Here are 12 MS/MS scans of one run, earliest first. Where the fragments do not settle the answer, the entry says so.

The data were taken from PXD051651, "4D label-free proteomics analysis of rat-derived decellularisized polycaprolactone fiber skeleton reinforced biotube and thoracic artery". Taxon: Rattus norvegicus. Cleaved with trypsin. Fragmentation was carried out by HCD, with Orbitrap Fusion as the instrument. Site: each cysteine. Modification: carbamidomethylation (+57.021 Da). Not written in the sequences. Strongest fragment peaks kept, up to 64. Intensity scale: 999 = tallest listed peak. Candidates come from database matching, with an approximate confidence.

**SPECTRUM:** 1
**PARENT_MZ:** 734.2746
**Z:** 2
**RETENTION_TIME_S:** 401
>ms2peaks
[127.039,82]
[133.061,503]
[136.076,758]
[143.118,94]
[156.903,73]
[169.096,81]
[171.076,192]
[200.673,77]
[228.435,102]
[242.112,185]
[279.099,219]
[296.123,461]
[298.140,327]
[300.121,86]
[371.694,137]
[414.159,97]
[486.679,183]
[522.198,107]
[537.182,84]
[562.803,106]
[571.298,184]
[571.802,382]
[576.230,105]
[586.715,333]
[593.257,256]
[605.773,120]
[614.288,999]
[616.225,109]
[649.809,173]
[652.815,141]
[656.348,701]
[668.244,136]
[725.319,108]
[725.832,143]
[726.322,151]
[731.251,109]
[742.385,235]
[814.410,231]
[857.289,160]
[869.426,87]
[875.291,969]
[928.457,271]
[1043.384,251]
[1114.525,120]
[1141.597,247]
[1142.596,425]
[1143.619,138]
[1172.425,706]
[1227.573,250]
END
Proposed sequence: GSHCSSSGDPAEYN [90%]
Modifications: only the fixed ones | Bond coverage: 6 of 13 | Termini: one end was not made by the enzyme | Order taken from the database: G1-S6, S7-D9
Labelled peaks: 133.061: y1 | 296.123: y2 | 593.257: y5 | 616.225: b6 | 875.291: b9 | 486.679: b10^2 | 1043.384: b11 | 522.198: b11^2 | 1172.425: b12 | 586.715: b12^2 | 668.244: b13^2 | 279.099: y2-NH3 | 576.230: y5-NH3 | 857.289: b9-H2O | 169.096: PA internal | 298.140: PAE internal | 136.076: Y immonium

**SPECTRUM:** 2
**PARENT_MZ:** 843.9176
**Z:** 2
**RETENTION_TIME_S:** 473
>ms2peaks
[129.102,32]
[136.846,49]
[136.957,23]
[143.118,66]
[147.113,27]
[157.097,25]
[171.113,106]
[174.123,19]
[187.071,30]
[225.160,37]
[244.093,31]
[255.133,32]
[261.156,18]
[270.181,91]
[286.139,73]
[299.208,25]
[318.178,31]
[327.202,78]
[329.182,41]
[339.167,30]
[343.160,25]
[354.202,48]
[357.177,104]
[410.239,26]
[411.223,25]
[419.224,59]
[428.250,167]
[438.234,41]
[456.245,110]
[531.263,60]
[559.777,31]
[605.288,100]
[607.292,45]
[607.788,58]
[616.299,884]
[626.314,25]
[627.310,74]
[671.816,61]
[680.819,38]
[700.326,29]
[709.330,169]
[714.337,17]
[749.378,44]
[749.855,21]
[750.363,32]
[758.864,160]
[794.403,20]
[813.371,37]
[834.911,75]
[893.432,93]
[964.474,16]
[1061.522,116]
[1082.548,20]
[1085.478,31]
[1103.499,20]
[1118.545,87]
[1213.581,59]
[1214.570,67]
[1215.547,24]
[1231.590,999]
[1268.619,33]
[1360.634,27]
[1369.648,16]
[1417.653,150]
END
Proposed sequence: unidentified

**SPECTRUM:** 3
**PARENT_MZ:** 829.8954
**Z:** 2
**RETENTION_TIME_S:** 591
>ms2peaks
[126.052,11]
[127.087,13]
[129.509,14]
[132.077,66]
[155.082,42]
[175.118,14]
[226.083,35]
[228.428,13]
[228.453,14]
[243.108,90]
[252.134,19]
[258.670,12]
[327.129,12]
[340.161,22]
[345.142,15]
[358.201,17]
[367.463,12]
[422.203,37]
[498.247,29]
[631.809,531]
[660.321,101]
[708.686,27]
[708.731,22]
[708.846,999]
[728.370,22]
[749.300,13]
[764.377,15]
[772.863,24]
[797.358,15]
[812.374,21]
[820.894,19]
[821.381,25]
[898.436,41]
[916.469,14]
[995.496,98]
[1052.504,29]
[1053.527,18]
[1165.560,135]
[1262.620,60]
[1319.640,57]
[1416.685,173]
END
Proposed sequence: NQPGPP(ox)GPP(ox)GP(ox)P(ox)GAAGAR [75%]
Labelled peaks: 175.118: y1 | 728.370: y8 | 898.436: y10 | 995.496: y11 | 498.247: y11^2 | 1052.504: y12 | 1165.560: y13 | 1262.620: y14 | 631.809: y14^2 | 1319.640: y15 | 660.321: y15^2 | 1416.685: y16 | 708.846: y16^2 | 243.108: b2 | 340.161: b3 | 226.083: b2-NH3 | 820.894: precursor-H2O^2 | 821.381: precursor-NH3^2 | 127.087: PG-CO internal | 155.082: PG internal | 252.134: PGP internal | 422.203: PGPP(ox)G internal

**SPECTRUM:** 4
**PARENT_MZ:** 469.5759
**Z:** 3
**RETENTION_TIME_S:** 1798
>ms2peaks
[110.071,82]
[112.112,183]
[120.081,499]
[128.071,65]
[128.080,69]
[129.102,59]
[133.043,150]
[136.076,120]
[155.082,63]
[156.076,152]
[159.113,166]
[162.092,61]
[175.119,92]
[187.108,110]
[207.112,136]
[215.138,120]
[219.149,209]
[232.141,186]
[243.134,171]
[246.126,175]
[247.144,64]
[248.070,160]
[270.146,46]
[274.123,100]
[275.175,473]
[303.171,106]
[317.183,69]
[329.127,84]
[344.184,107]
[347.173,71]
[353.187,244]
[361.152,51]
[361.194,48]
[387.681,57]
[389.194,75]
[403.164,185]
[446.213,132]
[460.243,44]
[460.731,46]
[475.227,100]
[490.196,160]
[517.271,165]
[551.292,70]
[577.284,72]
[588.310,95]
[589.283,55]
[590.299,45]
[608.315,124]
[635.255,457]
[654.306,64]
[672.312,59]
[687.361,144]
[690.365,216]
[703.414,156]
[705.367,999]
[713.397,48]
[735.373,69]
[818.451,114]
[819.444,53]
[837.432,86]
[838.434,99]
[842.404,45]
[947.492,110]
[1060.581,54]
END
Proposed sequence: VSCLEIPGPHGP(ox)K [70%]
Labelled peaks: 317.183: y3 | 551.292: y5 | 608.315: y6 | 705.367: y7 | 353.187: y7^2 | 818.451: y8 | 947.492: y9 | 1060.581: y10 | 187.108: b2 | 129.102: y1-H2O | 243.134: y2-NH3 | 329.127: b3-H2O | 159.113: a2 | 361.152: SCL internal | 389.194: PGPH internal | 403.164: CLE internal | 446.213: PGPHG internal | 490.196: SCLE internal | 110.071: H immonium | 133.043: C(cam) immonium

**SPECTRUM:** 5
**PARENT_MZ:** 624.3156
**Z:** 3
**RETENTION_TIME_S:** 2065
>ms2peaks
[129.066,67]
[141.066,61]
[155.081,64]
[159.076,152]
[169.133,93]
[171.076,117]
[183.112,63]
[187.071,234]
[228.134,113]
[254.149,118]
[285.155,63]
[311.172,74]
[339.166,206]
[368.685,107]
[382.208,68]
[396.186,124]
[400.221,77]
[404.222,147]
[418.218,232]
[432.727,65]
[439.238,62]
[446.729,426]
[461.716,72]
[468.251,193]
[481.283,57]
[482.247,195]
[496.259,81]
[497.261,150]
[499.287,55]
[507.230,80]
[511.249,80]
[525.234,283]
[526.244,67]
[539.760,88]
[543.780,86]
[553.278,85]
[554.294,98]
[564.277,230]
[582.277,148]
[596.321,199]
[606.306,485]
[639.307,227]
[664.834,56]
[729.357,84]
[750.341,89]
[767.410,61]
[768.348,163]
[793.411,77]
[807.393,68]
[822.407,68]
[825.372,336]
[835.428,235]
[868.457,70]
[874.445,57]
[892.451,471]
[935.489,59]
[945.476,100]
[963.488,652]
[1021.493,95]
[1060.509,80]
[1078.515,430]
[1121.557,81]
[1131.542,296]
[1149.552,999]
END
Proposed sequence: LNSVEMESLTGHQAVQK [45%]
Labelled peaks: 767.410: y7 | 868.457: y8 | 664.834: y12^2 | 729.357: y13^2 | 822.407: y15^2 | 228.134: b2 | 526.244: b5-NH3

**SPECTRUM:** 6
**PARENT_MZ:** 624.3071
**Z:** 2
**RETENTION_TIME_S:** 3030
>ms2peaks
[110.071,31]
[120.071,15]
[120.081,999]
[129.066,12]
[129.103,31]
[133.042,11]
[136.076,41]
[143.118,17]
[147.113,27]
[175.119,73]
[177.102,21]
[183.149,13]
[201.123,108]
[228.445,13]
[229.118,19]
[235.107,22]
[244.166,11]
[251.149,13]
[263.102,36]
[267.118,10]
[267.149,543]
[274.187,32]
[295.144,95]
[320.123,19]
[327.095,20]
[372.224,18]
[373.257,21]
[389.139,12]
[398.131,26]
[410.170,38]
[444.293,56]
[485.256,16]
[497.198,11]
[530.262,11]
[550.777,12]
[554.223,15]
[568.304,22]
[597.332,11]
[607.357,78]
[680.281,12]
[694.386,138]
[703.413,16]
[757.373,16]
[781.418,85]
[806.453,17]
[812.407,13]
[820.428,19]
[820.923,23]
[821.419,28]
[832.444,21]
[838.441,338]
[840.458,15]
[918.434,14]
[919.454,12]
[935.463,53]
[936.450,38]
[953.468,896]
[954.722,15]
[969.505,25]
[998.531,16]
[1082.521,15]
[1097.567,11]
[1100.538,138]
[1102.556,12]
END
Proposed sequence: FFDGSSYAVVR [99%]
Modifications: none | Bond coverage: 10 of 10 | Termini: one end was not made by the enzyme | Order taken from the database: none
Labelled peaks: 175.119: y1 | 274.187: y2 | 373.257: y3 | 444.293: y4 | 607.357: y5 | 694.386: y6 | 781.418: y7 | 838.441: y8 | 953.468: y9 | 1100.538: y10 | 550.777: y10^2 | 295.144: b2 | 410.170: b3 | 554.223: b5 | 820.428: y8-H2O | 821.419: y8-NH3 | 935.463: y9-H2O | 936.450: y9-NH3 | 1082.521: y10-H2O | 267.149: a2 | 235.107: YA internal | 263.102: FD internal | 320.123: FDG internal | 120.081: F immonium | 136.076: Y immonium

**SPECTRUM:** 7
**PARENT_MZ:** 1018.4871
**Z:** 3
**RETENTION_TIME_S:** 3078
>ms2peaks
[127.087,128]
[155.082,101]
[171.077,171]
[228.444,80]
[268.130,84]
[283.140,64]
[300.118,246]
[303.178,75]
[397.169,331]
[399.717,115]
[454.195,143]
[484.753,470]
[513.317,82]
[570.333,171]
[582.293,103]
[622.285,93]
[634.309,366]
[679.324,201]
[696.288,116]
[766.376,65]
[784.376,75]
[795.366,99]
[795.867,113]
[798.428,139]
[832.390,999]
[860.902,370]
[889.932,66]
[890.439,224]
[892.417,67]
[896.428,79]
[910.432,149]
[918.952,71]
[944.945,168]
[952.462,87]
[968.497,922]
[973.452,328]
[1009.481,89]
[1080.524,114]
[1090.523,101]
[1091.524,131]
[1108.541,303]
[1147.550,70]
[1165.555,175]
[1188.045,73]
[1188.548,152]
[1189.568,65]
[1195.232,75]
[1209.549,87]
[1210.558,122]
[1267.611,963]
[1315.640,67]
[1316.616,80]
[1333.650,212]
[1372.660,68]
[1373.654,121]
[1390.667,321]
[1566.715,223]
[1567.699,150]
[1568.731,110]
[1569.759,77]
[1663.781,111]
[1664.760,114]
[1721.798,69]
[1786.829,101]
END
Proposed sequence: GPPGPAGAPGPQGFQGNP(ox)GEP(ox)GEP(ox)GVSGPIGP(ox)R [20%]; or GPPGPAGAPGPQGFQGNP(ox)GEP(ox)GEP(ox)GVSGP(ox)IGPR [20%]
The site of the modification is ambiguous.
Labelled peaks (top candidate): 798.428: y8 | 399.717: y8^2 | 968.497: y10 | 484.753: y10^2 | 1267.611: y13 | 634.309: y13^2 | 1566.715: y16 | 155.082: b2 | 1188.548: b14 | 1316.616: b15 | 1373.654: b16 | 1786.829: b20 | 1080.524: y11-NH3 | 832.390: y17-NH3^2 | 860.902: y18-NH3^2 | 127.087: a2

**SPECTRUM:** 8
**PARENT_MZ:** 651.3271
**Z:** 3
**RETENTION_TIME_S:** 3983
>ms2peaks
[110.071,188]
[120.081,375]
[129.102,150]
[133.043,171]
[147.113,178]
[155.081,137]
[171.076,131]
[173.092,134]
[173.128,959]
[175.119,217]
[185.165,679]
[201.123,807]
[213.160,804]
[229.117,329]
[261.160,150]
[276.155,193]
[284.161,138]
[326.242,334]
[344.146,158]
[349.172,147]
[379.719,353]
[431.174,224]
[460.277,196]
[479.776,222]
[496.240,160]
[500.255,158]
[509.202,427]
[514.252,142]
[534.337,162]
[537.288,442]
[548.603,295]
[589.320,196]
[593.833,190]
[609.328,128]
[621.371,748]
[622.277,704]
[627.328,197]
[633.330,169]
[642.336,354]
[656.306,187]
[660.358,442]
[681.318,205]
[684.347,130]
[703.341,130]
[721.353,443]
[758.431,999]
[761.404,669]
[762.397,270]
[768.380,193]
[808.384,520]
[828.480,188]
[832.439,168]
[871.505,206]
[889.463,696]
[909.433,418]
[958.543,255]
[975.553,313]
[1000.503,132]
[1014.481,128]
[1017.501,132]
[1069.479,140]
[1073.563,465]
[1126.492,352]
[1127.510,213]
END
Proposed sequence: EHNGGRDLDSLHSFVLR [99%]
Modifications: none | Bond coverage: 8 of 16 | Termini: one end was not made by the enzyme | Order taken from the database: E1-D7, F14-L16
Labelled peaks: 175.119: y1 | 534.337: y4 | 621.371: y5 | 758.431: y6 | 379.719: y6^2 | 871.505: y7 | 958.543: y8 | 479.776: y8^2 | 1073.563: y9 | 537.288: y9^2 | 593.833: y10^2 | 642.336: y11-H2O^2 | 344.146: DLD internal | 431.174: DLDS internal | 110.071: H immonium | 120.081: F immonium

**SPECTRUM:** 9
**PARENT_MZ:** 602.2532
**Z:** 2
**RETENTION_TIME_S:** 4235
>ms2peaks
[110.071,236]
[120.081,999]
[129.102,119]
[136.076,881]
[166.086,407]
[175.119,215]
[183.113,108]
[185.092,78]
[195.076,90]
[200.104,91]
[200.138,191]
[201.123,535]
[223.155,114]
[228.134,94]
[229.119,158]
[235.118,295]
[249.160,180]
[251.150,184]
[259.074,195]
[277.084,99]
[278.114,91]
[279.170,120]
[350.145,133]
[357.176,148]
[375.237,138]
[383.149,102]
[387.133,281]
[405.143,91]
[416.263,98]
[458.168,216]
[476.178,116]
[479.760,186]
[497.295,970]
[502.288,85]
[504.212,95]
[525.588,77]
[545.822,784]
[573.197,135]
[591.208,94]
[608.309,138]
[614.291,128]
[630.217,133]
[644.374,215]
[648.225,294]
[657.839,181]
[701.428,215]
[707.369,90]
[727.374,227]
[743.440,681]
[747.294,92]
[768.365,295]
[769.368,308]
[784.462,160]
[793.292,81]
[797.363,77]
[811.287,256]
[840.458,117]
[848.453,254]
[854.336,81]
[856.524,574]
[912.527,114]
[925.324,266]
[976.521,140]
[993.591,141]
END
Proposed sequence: EM(ox)QADGYNIF [99%]
Modifications: oxidation on M2 | Bond coverage: 8 of 9 | Termini: one end was not made by the enzyme | Order taken from the database: E1-M2
Labelled peaks: 166.086: y1 | 279.170: y2 | 277.084: b2 | 405.143: b3 | 476.178: b4 | 591.208: b5 | 648.225: b6 | 811.287: b7 | 925.324: b8 | 259.074: b2-H2O | 387.133: b3-H2O | 458.168: b4-H2O | 573.197: b5-H2O | 630.217: b6-H2O | 747.294: b7-CH4SO | 793.292: b7-H2O | 120.081: F immonium | 136.076: Y immonium

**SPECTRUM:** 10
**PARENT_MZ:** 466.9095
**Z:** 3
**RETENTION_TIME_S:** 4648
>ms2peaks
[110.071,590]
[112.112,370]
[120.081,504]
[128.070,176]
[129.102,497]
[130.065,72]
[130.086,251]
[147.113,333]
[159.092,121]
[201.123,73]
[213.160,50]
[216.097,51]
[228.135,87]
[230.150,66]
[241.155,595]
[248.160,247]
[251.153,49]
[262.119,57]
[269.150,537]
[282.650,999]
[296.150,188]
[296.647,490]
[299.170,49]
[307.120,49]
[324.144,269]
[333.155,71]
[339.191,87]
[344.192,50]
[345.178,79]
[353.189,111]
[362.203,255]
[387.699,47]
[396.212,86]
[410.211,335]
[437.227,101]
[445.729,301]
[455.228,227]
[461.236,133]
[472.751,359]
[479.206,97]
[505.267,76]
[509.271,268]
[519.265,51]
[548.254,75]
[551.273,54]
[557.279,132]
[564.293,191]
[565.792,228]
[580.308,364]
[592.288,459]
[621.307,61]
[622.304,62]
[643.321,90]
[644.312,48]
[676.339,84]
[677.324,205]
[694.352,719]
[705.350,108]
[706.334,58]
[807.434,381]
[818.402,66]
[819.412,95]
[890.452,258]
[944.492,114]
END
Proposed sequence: (+26)-IEWHLNAFNTK [75%]
Labelled peaks: 147.113: y1 | 248.160: y2 | 362.203: y3 | 509.271: y4 | 580.308: y5 | 694.352: y6 | 807.434: y7 | 944.492: y8 | 472.751: y8^2 | 565.792: y9^2 | 269.150: b2 | 455.228: b3 | 592.288: b4 | 296.647: b4^2 | 353.189: b5^2 | 819.412: b6 | 410.211: b6^2 | 890.452: b7 | 445.729: b7^2 | 519.265: b8^2 | 129.102: y1-H2O | 130.086: y1-NH3 | 230.150: y2-H2O | 344.192: y3-H2O | 345.178: y3-NH3 | 676.339: y6-H2O | 677.324: y6-NH3 | 557.279: y9-NH3^2 | 621.307: y10-H2O^2 | 112.112: a1 | 241.155: a2 | 564.293: a4 | 461.236: precursor-NH3^3 | 216.097: NT internal | 228.135: LN internal | 262.119: FN internal | 296.150: WH-CO internal | 299.170: LNA internal | 324.144: WH internal | 333.155: NAF internal | 437.227: WHL internal | 551.273: WHLN internal | 110.071: H immonium | 120.081: F immonium | 159.092: W immonium

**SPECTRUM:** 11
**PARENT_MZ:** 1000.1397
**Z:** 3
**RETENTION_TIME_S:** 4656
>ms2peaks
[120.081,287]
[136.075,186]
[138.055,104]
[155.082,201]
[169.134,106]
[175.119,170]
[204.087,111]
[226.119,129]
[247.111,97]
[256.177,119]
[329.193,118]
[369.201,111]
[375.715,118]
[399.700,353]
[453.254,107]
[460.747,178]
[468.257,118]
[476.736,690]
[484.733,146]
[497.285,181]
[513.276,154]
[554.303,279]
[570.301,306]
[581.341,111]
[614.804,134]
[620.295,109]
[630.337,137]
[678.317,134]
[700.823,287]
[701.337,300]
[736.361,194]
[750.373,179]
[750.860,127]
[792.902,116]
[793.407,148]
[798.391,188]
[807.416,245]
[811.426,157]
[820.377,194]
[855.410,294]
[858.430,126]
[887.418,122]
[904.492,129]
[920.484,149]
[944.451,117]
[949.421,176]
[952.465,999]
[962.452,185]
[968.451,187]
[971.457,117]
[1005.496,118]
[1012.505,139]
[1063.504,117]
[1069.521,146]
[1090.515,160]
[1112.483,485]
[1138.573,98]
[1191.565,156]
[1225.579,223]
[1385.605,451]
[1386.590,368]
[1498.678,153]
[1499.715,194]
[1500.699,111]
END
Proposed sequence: RVPDITECKEGDVICIYEAEMQWR selected as M+1 [99%]
Modifications: only the fixed ones | Bond coverage: 15 of 23 | Order taken from the database: R1-V2, P3-D4, T6-E7, K9-E10, G11-D12, A19-E20, M21-W23
Labelled peaks: 175.119: y1 | 620.295: y4 | 820.377: y6 | 949.421: y7 | 1112.483: y8 | 1225.579: y9 | 1385.605: y10 | 1498.678: y11 | 256.177: b2 | 468.257: b4 | 581.341: b5 | 811.426: b7 | 971.457: b8 | 614.804: b10^2 | 700.823: b12^2 | 1499.715: b13 | 120.081: b2-NH3^2 | 226.119: b4-NH3^2 | 798.391: b14-NH3^2 | 136.075: Y immonium

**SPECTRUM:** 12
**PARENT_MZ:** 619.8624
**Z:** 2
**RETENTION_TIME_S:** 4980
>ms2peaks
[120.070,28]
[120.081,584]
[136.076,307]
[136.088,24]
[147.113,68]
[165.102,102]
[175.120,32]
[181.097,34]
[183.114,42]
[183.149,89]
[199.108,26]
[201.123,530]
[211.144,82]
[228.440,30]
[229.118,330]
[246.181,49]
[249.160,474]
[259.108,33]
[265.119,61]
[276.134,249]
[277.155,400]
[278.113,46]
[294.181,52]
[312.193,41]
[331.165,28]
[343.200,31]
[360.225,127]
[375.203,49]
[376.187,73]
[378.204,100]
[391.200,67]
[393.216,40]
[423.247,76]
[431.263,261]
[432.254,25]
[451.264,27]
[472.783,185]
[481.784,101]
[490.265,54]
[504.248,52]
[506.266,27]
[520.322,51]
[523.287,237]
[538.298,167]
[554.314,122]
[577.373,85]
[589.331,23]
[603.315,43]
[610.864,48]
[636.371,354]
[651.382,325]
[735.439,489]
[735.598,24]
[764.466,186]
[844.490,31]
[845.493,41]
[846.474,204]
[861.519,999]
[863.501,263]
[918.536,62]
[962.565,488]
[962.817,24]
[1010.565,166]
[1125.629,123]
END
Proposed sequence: IYTPLLSYLR [99%]
Modifications: none | Bond coverage: 8 of 9 | Termini: one end was not made by the enzyme | Order taken from the database: Y8-L9
Labelled peaks: 175.120: y1 | 451.264: y3 | 538.298: y4 | 651.382: y5 | 764.466: y6 | 861.519: y7 | 431.263: y7^2 | 962.565: y8 | 481.784: y8^2 | 1125.629: y9 | 277.155: b2 | 378.204: b3 | 844.490: y7-NH3 | 472.783: y8-H2O^2 | 554.314: y9-H2O^2 | 249.160: a2 | 181.097: TP-H2O internal | 183.114: LS-H2O internal | 183.149: PL-CO internal | 199.108: TP internal | 201.123: LS internal | 211.144: PL internal | 265.119: YT internal | 294.181: TPL-H2O internal | 312.193: TPL internal | 136.076: Y immonium